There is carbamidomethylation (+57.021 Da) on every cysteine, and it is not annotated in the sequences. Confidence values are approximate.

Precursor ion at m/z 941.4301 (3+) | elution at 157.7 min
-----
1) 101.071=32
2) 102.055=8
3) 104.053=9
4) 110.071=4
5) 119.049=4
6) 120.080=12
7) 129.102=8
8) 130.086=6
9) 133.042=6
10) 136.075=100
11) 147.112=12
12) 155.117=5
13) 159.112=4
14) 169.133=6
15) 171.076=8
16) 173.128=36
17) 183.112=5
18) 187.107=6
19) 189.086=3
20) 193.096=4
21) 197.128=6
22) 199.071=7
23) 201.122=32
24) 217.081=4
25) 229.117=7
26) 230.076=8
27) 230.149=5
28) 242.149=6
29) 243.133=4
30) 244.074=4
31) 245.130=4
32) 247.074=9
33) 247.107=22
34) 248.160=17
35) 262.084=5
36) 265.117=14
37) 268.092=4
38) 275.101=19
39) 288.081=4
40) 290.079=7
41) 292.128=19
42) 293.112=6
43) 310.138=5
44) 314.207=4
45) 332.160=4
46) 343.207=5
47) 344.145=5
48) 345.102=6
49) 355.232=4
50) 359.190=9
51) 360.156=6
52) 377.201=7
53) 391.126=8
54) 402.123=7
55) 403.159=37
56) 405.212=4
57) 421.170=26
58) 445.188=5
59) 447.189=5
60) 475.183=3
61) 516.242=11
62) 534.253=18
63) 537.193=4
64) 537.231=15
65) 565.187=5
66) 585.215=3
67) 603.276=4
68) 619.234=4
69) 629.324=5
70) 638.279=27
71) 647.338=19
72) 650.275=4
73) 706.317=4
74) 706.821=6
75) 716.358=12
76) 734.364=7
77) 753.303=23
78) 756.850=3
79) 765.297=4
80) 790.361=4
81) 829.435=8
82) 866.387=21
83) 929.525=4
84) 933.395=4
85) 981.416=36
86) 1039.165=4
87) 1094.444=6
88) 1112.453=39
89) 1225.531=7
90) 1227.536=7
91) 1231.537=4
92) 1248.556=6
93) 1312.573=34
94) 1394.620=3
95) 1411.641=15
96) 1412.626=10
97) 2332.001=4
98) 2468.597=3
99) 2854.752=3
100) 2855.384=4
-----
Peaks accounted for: 147.11 y1 +K | 248.16 y2 +T | 377.20 y3 +E | 537.23 y4 +C | 638.28 y5 +T | 753.30 y6 +D | 866.39 y7 +L | 981.42 y8 +D | 1112.45 y9 +M | 1225.53 y10 +L | 1312.57 y11 +S | 706.32 y12 2+ +V | 293.11 b2 +EY | 421.17 b3 +Q | 534.25 b4 +L | 647.34 b5 +L | 734.36 b6 +S | 1248.56 b11 | 1411.64 b12 +Y | 129.10 y1-H2O | 130.09 y1-NH3 | 230.15 y2-H2O | 359.19 y3-H2O | 1094.44 y9-H2O | 275.10 b2-H2O | 403.16 b3-H2O | 516.24 b4-H2O | 629.32 b5-H2O | 716.36 b6-H2O | 829.44 b7-H2O | 1231.54 b11-NH3 | 102.06 a1 | 265.12 a2 | 159.11 VS-CO internal | 173.13 LS-CO internal | 183.11 LS-H2O internal | 187.11 VS internal | 189.09 DT-CO internal | 199.07 DT-H2O internal | 201.12 LS internal | 217.08 DT internal | 229.12 DL internal | 230.08 ND internal | 242.15 QL internal | 244.07 TC-H2O internal | 245.13 LM internal | 247.07 MD internal | 262.08 TC internal | 288.08 DDG internal | 290.08 CE internal | 292.13 YQ internal | 314.21 LLS internal | 332.16 SLM internal | 344.15 DLD internal | 345.10 NDD internal | 355.23 QLL internal | 360.16 LMD internal | 391.13 TCE internal | 402.12 NDDG internal | 405.21 YQL internal | 445.19 DLDT internal | 447.19 SLMD internal | 475.18 MDLD internal | 101.07 immonium Q | 104.05 immonium M | 133.04 immonium C(cam) | 136.08 immonium Y | 706.82 y12 2+ M+1
Rank 1: EYQLLSINDDGYVSLMDLDTCETK, 0.99
Modified residues: only the fixed ones; Intensity explained: 84%; Bond coverage: 18 of 23; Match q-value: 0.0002; Precursor neutral mass: 2821.268 Da

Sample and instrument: The origin of the sample is Brugia malayi. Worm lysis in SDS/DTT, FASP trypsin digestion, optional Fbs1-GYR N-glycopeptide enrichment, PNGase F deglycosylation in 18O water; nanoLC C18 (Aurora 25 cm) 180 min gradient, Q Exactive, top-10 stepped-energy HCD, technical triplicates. Conditions of this sample: material: whole worms; time: adult male; treatment: PNGase F deglycosylation in 18O water; extract: total tryptic peptides (no enrichment). The protease here was trypsin. Mass spectrometer used: Q Exactive.